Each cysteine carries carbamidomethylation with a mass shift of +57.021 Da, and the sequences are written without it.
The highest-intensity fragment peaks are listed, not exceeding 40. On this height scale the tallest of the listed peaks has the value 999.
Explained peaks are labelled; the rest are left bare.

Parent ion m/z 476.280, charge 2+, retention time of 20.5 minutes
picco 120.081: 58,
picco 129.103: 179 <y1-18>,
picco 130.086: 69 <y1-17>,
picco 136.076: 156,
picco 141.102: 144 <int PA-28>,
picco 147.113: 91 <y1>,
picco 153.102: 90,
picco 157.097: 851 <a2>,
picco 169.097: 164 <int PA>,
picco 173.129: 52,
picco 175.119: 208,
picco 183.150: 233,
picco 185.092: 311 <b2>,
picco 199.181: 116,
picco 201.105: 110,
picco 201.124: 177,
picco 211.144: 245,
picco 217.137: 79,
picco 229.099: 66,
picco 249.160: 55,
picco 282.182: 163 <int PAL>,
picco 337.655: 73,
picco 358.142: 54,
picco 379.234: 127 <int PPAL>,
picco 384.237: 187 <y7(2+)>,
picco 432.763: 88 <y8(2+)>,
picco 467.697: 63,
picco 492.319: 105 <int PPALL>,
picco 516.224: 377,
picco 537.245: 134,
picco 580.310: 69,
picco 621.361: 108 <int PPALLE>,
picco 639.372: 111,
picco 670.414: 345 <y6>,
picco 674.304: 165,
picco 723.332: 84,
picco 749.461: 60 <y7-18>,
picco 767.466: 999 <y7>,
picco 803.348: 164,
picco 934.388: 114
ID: SPPPALLEK 0.99
Elemental formula: C44H74N10O13; Calculated monoisotopic mass: 950.5437 Da; Intensity explained: 57%; From protein: Beta-Ala-His dipeptidase (CNDP1, Q96KN2); Position in protein: 29-37; Taxon: Homo sapiens; Observed mass: 950.545 Da; Specificity: one end was not made by the enzyme; Order taken from the database: P4-E8

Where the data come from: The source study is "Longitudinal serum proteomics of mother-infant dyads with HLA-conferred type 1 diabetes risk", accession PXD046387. Organism: Homo sapiens. Sample details: material: serum; clinical group: HLA-conferred type 1 diabetes risk; time: time of delivery. Proteolytic enzyme: trypsin. Tandem mass spectra were obtained on Q Exactive HF by means of HCD fragmentation.